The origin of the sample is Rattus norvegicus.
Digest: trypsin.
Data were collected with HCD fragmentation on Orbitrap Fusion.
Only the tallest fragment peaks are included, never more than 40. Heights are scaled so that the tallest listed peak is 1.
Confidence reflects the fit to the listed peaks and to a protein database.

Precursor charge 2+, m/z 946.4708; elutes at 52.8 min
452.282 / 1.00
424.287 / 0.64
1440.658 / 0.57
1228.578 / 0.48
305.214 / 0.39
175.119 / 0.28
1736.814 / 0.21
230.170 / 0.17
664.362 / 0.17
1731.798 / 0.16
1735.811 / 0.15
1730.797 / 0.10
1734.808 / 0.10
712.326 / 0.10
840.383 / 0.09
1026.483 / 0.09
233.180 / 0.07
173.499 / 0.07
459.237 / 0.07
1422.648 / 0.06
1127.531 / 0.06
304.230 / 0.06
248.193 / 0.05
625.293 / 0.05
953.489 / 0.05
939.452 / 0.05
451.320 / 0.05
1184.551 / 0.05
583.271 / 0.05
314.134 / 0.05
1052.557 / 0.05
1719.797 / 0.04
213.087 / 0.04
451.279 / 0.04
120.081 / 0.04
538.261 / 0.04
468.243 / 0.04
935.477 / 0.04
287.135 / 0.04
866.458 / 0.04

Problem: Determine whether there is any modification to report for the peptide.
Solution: Yes. Present: a TMTpro tag on the N-terminus.

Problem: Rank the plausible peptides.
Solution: (tmtpro)-FPDTTSVQSSSFER
Reliability: 0.99

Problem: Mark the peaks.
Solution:
| m/z | ion |
|---|---|
| 452.282 | b1 |
| 424.287 | a1 |
| 1440.658 | y13 |
| 1228.578 | y11 |
| 305.214 | whole tag |
| 175.119 | y1 |
| 664.362 | b3 |
| 712.326 | y6 |
| 840.383 | y7 |
| 1026.483 | y9 |
| 1422.648 | y13-18 |
| 1127.531 | y10 |
| 625.293 | y5 |
| 953.489 | b6 |
| 939.452 | y8 |
| 314.134 | int(PDT) |
| 1052.557 | b7 |
| 213.087 | int(PD) |
| 120.081 | imm F |
| 538.261 | y4 |
| 935.477 | b6-18 |
| 287.135 | y2-17 |
| 866.458 | b5 |

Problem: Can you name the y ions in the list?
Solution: y1, y4, y5, y6, y7, y8, y9, y10, y11 and y13.